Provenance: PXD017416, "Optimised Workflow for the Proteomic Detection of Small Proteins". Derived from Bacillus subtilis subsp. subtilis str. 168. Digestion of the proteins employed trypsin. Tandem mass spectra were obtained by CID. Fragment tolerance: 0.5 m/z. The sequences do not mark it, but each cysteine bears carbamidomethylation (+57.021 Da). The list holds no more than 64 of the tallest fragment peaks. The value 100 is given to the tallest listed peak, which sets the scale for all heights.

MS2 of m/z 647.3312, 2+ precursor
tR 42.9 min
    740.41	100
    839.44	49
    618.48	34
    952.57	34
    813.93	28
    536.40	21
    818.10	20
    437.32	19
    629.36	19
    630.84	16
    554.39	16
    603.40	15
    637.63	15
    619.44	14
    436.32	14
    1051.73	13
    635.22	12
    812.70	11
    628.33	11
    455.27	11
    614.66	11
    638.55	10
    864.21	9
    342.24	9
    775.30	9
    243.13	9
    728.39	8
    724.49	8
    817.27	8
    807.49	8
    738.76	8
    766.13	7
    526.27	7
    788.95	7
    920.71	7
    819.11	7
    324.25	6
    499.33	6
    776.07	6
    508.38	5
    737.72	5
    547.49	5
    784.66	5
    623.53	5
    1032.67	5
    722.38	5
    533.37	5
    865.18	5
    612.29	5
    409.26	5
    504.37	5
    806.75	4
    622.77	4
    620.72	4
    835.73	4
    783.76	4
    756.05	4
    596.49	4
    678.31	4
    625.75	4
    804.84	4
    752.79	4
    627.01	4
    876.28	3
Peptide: ELVLVSDDEFK
Probability correct: 99%
Molecular formula: C58H92N12O21
Precursor mass error: -1.7 ppm
Cleavages seen: 4 of 10
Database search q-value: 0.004
Source protein: Nucleotide-binding protein BSU11020 (yitK, O06746)
Position in protein: 48-58
Organism: Bacillus subtilis
Observed mass: 1292.648 Da
Fragment annotation: b2 (243.13) | b3-H2O (324.25) | b3 (342.24) | b4-H2O (437.32) | b4 (455.27) | b5-H2O (536.40) | b5 (554.39) | b6-H2O (623.53) | y6-H2O (722.38) | y6 (740.41) | y7 (839.44) | y8 (952.57) | y9 (1051.73)